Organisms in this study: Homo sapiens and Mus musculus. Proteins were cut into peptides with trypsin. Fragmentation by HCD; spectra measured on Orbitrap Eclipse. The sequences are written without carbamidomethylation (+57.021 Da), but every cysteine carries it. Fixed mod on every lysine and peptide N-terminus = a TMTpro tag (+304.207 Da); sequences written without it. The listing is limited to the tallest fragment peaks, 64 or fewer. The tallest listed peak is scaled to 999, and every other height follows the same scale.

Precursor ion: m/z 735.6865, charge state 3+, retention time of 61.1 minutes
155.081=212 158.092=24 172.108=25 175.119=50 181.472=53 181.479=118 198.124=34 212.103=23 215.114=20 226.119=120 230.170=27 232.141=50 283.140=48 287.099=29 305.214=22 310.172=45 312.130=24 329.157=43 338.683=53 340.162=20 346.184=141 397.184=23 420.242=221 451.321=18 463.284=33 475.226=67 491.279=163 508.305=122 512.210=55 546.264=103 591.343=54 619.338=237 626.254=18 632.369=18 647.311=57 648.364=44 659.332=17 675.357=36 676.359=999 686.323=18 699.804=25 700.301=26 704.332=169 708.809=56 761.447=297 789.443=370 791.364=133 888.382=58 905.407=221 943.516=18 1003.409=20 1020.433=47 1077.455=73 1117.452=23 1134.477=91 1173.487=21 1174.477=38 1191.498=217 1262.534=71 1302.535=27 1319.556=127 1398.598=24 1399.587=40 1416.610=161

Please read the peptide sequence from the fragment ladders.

The uncharged mass of the precursor at m/z 735.6865 (3+) is 2204.038 Da.

y series, reading in from the C-terminus, initial value water plus a proton (19.018):
y1 175.119: +156.101 = R
y2 232.141: +57.022 = G
y3 346.184: +114.043 = N
y4 475.226: +129.042 = E
y5 546.264: +71.038 = A
y6 647.311: +101.047 = T
y7 704.332: +57.021 = G
y8 791.364: +87.032 = S
y9 905.407: +114.043 = N
y10 1020.433: +115.026 = D
y11 1077.455: +57.022 = G
y12 1134.477: +57.022 = G
y13 1191.498: +57.021 = G
y14 1262.534: +71.036 = A
y15 1319.556: +57.022 = G
y16 1416.610: +97.054 = P
What is left from the last y ion to MH+: 788.43 = a gap, not read here

Series: b; read from: N-terminus; start: a proton (1.007):
b1 420.242: +419.235 = D with the terminal +304.21
b2 491.279: +71.037 = A
b3 619.338: +128.059 = Q
b4 676.359: +57.021 = G
b5 789.443: +113.084 = L/I
b7 943.516: +154.073 = a gap that may be G + P (this step gives no order)

It matches DAQGLPGAGGGDNSGTAENGR, which is 2204.038 Da by calculation. The ladders do not distinguish L from I.

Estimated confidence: near certain, 99%
Assigned peaks:
b4	676.359
b5	789.443
a5	761.447
b3	619.338
y9	905.407
b1	420.242
y13	1191.498
internal PG	155.081
y7	704.332
b2	491.279
y16	1416.610
y3	346.184
y8	791.364
y15	1319.556
internal PGA	226.119
y5	546.264
y12	1134.477
y11	1077.455
y14	1262.534
y4	475.226
y9-NH3	888.382
y6	647.311
y16 2+	708.809
a3	591.343
y2	232.141
y1	175.119
internal PGAG	283.140
y10	1020.433
a4	648.364
y3-NH3	329.157
y16-NH3	1399.587
y13-NH3	1174.477
a2	463.284
internal GDN	287.099
y15-NH3	1302.535
y16-NH3 2+	700.301
y16-H2O 2+	699.804
y16-H2O	1398.598
y1-NH3	158.092
internal PGAGGG	397.184
y12-NH3	1117.452
cleaved tag	305.214
y13-H2O	1173.487
y2-NH3	215.114
y10-NH3	1003.409
internal PGAGG	340.162
b7	943.516
y7-H2O	686.323
b4-NH3	659.332